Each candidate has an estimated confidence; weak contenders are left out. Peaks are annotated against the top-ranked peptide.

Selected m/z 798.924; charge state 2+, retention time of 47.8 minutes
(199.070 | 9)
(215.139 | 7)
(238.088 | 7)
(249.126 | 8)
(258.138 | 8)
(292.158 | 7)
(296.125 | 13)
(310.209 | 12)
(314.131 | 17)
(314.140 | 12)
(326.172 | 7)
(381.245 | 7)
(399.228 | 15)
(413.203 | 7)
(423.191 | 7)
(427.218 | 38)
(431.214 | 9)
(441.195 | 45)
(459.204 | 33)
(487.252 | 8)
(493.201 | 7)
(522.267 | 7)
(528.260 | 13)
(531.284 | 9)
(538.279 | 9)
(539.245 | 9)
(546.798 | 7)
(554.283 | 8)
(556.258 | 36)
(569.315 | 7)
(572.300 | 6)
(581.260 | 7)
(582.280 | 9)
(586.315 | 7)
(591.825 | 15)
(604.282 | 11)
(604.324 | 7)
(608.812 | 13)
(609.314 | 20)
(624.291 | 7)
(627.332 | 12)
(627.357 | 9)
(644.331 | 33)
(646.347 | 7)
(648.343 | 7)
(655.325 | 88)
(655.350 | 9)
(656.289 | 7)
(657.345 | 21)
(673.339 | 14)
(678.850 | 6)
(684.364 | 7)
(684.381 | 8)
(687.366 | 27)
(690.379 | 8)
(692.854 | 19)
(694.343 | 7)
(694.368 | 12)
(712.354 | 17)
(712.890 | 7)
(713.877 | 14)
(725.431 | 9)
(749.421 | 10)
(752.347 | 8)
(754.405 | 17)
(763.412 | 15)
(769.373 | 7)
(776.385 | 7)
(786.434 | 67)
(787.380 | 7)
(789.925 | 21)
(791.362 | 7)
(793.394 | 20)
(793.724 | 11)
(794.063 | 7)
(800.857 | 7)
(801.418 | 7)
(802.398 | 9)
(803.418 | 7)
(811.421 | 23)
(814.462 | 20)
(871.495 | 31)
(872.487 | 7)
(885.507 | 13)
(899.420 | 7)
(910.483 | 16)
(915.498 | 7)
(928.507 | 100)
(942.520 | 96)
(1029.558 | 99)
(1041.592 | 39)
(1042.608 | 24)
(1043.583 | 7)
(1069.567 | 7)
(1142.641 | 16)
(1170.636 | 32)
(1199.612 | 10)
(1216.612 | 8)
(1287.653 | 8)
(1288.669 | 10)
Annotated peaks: 942.520: y9; 655.325: b6; 786.434: y7; 1041.592: y10; 427.218: b4; 556.258: b5; 459.204: int(SEIE); 1170.636: y11; 687.366: y6; 811.421: b8; 789.925: p-H2O++; 793.394: b8-H2O; 712.354: b7; 314.131: b3; 910.483: b9; 296.125: b3-H2O; 885.507: y8; 627.332: a6; 487.252: y4; 586.315: y5; 694.343: b7-H2O
Top candidate: PSEIEVGVVTVENPK, very high
Elemental formula: C70H117N17O25; Cleavages seen: 9 of 14; Protein: Proteasome subunit alpha type-6 (PSMA6, P60900); Protein's organism: Homo sapiens; Order not shown by the fragments: P1-E3, E12-K15

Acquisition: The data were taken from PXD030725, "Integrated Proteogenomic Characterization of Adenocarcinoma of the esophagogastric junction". Sample species: Homo sapiens. Tissue ground under liquid nitrogen, lysed, TCA precipitated, trypsin digested; phosphopeptides enriched by IMAC; nanoElute reversed-phase gradient, timsTOF Pro in PASEF mode. Sample conditions: material: esophagogastric junction tissue. Enzyme used for proteolysis: trypsin.